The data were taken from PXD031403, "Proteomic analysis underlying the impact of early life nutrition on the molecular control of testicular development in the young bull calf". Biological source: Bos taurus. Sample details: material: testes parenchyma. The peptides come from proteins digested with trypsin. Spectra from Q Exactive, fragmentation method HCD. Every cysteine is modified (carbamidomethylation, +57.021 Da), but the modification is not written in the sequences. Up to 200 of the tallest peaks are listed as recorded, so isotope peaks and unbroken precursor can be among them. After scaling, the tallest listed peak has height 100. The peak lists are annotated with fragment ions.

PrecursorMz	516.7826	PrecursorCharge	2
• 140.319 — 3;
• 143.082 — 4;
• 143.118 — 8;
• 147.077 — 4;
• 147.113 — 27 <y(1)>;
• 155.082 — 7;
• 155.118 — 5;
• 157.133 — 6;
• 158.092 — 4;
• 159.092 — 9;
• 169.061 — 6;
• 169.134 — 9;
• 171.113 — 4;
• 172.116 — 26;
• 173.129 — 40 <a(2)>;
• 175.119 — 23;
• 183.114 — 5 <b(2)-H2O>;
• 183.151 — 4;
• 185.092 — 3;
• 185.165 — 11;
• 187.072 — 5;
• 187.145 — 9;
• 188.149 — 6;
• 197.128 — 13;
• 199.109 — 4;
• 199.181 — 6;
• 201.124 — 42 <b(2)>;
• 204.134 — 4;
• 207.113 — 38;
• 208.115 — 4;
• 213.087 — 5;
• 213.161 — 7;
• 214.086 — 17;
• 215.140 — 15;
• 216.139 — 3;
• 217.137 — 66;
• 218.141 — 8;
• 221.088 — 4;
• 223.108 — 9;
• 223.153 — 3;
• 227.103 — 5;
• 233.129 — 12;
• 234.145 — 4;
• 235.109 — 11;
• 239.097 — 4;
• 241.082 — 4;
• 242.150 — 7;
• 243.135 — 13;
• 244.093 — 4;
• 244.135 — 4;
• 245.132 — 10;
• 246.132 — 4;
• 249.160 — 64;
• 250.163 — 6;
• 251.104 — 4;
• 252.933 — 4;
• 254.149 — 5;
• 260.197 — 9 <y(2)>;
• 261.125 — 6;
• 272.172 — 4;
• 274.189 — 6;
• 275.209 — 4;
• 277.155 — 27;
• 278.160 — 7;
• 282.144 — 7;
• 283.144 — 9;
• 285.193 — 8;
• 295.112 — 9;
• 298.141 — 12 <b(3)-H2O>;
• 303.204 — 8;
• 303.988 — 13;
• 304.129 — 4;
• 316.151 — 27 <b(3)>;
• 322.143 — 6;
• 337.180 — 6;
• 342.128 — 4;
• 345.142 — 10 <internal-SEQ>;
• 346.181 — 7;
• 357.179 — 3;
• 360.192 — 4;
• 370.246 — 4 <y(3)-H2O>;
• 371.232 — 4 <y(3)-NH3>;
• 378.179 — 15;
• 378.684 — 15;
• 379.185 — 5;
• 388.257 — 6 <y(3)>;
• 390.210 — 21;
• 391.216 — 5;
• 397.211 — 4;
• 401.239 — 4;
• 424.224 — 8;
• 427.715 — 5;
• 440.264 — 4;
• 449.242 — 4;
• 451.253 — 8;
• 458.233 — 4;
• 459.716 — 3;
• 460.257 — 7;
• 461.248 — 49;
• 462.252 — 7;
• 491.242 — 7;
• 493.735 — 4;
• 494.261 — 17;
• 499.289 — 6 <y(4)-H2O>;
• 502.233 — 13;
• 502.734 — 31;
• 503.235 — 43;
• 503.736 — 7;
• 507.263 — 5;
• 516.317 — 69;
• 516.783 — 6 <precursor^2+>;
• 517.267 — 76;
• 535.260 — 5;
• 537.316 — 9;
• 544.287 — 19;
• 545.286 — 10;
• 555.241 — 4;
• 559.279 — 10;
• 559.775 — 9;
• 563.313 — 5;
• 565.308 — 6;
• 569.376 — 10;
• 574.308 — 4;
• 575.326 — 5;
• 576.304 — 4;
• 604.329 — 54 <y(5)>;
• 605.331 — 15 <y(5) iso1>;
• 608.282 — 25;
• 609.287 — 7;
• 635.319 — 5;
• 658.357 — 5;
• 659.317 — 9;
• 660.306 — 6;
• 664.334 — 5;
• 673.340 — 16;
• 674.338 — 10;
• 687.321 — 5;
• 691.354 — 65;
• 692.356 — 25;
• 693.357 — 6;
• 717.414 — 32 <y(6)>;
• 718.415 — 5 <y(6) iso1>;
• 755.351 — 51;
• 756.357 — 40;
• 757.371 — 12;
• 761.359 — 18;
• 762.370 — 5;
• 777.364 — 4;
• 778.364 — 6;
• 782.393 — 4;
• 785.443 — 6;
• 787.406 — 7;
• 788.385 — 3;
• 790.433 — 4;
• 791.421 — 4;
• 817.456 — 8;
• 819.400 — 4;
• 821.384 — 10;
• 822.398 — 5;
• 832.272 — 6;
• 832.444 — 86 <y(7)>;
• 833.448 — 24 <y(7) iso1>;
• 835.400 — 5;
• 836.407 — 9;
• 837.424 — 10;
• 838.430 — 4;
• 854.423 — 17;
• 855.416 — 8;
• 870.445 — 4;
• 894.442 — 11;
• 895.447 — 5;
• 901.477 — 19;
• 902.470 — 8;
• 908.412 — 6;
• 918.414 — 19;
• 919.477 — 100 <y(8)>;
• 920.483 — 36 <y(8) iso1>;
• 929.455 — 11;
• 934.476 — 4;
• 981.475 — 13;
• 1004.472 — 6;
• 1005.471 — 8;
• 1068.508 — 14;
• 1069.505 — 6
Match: LSDLSEQLK 0.99
Modifications: none
Precursor error: +0.7 ppm
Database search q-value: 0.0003
Stretches of unproven order: S5-E6
Probably co-isolated: IYFM(+15.99)AGASR, charge 2, m/z 516.25; its peaks: y(1) 175.119, b(2) 277.155, y(4) 390.210, b(3) 424.224, y(5) 461.248, y(6) 608.282, y(7) 755.351, y(8) 918.414